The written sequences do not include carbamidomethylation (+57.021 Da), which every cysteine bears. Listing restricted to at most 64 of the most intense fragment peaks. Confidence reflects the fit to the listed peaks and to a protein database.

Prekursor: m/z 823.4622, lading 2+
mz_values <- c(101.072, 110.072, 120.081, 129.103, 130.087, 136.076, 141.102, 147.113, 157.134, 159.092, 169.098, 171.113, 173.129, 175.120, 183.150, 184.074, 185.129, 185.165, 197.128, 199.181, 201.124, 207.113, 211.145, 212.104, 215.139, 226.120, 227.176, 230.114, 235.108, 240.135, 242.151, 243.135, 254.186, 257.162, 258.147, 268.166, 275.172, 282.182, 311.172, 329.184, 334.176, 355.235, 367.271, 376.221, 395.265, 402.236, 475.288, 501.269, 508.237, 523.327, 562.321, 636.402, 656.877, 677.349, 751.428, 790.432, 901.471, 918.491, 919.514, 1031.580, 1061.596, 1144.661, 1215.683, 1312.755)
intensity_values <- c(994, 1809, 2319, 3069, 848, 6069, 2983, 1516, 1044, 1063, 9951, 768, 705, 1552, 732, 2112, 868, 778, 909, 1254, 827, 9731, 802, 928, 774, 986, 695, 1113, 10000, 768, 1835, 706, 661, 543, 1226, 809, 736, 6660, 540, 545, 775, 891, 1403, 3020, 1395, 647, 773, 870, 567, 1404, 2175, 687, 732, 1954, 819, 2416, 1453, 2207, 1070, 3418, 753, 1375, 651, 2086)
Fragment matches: b(2) (235.108); int(PA) (169.098); a(2) (207.113); int(PAI) (282.182); imm(Y) (136.076); y(9) (1031.580); y(1)-H2O (129.103); y(3) (376.221); int(PA-CO) (141.102); y(7) (790.432); y(8) (918.491); y(5) (562.321); y(12) (1312.755); y(6) (677.349); int(LQ) (242.151); y(1) (147.113); y(8)-NH3 (901.471); int(PAILQ) (523.327); int(PAIL) (395.265); y(10) (1144.661); int(IL-CO) (199.181); y(2)-NH3 (258.147); int(TQ) (230.114); int(AI-CO) (157.134); imm(Q) (101.072); int(TQ-H2O) (212.104); int(VP) (197.128); int(ILQ) (355.235); int(AI) (185.129); y(1)-NH3 (130.087); int(VT) (201.124); int(VPA) (268.166); b(3) (334.176); y(4) (475.288); y(2) (275.172); y(12) 2+ (656.877); int(VT-CO) (173.129); int(IL) (227.176); int(VTQ) (329.184); y(2)-H2O (257.162); int(VTQ-H2O) (311.172)
Best hit: AYVPAILQLDSVTQK, secure
Modifications: none | Calculated mass: 1644.9087 Da | Error: +0.7 ppm | Share of listed intensity explained: 80% | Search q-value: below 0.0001 | Source protein: HOOK N-terminal domain-containing protein (NCU01549, Q1K4Y5) | Location: 124-138 | Species: Neurospora crassa | Order not fixed by the main ion series: A1-Y2, P4-A5

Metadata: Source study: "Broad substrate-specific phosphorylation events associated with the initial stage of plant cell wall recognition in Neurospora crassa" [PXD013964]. The analysed material came from Neurospora crassa. Conditions of this sample: strain: FGSC 2489; genotype: wild type; medium: Vogel's salts, pre-grown on 2% sucrose; treatment: cellobiose; dose: 0.5%; time: 2 minute. Protease used: trypsin. MS/MS acquired on Q Exactive.